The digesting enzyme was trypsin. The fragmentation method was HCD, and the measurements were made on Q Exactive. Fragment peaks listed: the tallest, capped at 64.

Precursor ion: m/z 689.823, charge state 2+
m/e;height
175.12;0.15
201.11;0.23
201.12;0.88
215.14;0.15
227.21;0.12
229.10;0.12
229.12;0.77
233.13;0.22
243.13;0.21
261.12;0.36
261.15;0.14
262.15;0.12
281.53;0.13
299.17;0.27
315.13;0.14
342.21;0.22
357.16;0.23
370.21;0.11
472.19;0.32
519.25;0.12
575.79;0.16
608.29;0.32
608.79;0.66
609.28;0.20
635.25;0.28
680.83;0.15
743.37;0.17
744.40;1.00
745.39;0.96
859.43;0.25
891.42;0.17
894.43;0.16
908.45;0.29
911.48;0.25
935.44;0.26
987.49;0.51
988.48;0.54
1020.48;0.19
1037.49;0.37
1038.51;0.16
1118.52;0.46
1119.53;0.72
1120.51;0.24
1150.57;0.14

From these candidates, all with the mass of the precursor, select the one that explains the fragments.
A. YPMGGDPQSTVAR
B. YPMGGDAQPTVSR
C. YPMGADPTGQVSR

Answer: C
Matching b and y ions: 5 for A, 6 for B and 9 for C.

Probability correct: 0.99
Annotated peaks: 175.12: y1 +R, 262.15: y2 +S, 744.40: y7, 859.43: y8 +D, 987.49: y10 +GA, 1118.52: y11 +M, 608.29: y12 2+ +P, 261.12: b2 +YP, 635.25: b6, 233.13: a2, 680.83: precursor-H2O 2+, 357.16: int(PMGA), 472.19: int(PMGAD)
Looks chimeric with: DLLENEKEFNK/2 at m/z 689.85, with 229.12: b2, 342.21: b3, 908.45: y7, 1037.49: y8, 1150.57: y9